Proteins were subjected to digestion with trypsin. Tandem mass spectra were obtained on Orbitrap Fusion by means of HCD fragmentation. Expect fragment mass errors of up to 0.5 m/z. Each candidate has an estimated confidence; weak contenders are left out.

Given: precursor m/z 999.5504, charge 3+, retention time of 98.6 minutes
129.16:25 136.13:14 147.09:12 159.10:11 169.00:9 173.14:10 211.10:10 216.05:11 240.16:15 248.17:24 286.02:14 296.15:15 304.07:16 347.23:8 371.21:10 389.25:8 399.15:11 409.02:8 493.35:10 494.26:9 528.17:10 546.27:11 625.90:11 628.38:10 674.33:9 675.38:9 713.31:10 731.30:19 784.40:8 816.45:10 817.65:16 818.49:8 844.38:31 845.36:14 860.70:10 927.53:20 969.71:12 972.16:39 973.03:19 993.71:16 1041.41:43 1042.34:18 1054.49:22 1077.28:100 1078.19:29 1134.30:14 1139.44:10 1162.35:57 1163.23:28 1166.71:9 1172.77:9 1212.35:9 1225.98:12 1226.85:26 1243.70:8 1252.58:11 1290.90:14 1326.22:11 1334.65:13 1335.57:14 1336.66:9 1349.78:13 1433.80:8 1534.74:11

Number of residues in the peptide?
The peptide has 27 residues.

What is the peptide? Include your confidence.
TDSIEKGLPIPVVITVYADRSFTFVTK
Est. probability: 0.99
Alternatives: none close

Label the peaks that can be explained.
136.13 imm(Y)
147.09 y1+
248.17 y2+
286.02 b3-H2O+
304.07 b3+
347.23 y3+
399.15 b4-H2O+
493.35 y8++
494.26 y4+
528.17 b5-H2O+
546.27 b5+
625.90 b12++
674.33 b6+
675.38 b13++
713.31 b7-H2O+
731.30 b7+
816.45 a8+
844.38 b8+
845.36 b8+ 13C
927.53 y25+++
972.16 y17++
993.71 precursor-H2O+++
1054.49 b10+
1077.28 y19++
1162.35 y21++
1252.58 b23++
1290.90 y23++
1334.65 y11+
1349.78 b13+
1433.80 y12+
1534.74 y13+